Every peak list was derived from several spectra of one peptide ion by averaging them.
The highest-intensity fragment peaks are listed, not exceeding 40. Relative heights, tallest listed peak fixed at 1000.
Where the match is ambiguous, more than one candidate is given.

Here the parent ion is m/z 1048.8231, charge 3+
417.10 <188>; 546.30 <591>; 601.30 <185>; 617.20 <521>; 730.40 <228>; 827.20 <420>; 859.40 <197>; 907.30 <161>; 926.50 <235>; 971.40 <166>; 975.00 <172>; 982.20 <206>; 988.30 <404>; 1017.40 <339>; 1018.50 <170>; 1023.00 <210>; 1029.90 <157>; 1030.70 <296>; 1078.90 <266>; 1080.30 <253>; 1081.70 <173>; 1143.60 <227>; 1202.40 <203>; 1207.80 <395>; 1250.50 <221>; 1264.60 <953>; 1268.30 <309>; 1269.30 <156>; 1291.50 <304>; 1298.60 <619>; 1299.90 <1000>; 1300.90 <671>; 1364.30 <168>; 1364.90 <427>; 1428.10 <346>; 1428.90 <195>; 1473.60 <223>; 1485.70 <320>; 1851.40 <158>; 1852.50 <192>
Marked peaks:
y3 +QNR 417.10
y4 +E 546.30
y5 +A 617.20
y6 +I 730.40
y7 +E 859.40
y8 +E 988.30
y10 +TL 1202.40
y19^2 1081.70
y27^3 1029.90
b9 982.20
b17^2 907.30
b20^2 +ETL 1078.90
b21^2 +E 1143.60
b22^2 +E 1207.80
b23^2 +I 1264.60
b24^2 +A 1299.90
b25^2 +E 1364.90
b27^2 +QN 1485.70
y8-17 971.40
b24-18^2 or b24-17^2 1291.50
Candidate: GVGHIQVMC(+57.02)PGFAADC(+57.02)LETLEEIAEQNR
ID confidence: fairly high
Next best: none close
Intensity explained: 56% | Backbone bonds with an ion: 11 of 27 | Protein match: Ferrochelatase (hemH, P23871) | Residues: 258-285 | Organism: Escherichia coli

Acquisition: The sample was sourced from Escherichia coli. Ion dissociation was performed by CID. Fragments were measured at unit resolution, so match them within 0.5 m/z.